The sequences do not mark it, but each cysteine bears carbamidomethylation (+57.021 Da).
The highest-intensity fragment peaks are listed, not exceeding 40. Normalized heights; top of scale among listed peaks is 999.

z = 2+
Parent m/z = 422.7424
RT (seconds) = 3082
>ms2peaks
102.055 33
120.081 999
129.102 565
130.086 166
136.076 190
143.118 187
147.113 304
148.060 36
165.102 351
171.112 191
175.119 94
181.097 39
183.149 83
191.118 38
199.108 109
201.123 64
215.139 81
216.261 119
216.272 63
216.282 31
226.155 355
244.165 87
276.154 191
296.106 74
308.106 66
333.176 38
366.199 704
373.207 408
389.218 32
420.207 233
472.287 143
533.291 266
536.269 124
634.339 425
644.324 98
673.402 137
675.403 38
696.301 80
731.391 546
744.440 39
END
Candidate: IPTLSGEK (0.99)
Molecular formula: C37H65N9O13
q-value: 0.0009
Protein: Chaperone protein DnaJ (dnaJ, B9L955)
Position in protein: 273-280
Neutral mass: 843.470 Da
Order not shown by the fragments: none
Fragment matches:
- 147.113: y1
- 276.154: y2
- 333.176: y3
- 420.207: y4
- 533.291: y5
- 634.339: y6
- 731.391: y7
- 366.199: y7^2+
- 129.102: y1-H2O
- 130.086: y1-NH3
- 183.149: a2
- 102.055: immonium E

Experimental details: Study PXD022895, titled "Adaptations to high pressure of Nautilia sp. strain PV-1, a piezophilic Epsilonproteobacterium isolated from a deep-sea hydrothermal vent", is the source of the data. The sample derives from Nautilia sp. PV-1. The study examines how hydrostatic pressure affects protein expression in a piezophilic, thermophilic, chemolithoautotrophic deep-sea vent bacterium. Cells were grown in a high-pressure continuous culture at high pressure (20 MPa) and low pressure, and in low-pressure batch culture, and compared by label-free spectral-counting proteomics with two biological and two technical replicates. Conditions of this sample: strain: PV-1; material: cells; genome: NZ_CP026530. Protease used: trypsin. Measurements were performed with Q Exactive HF as the instrument.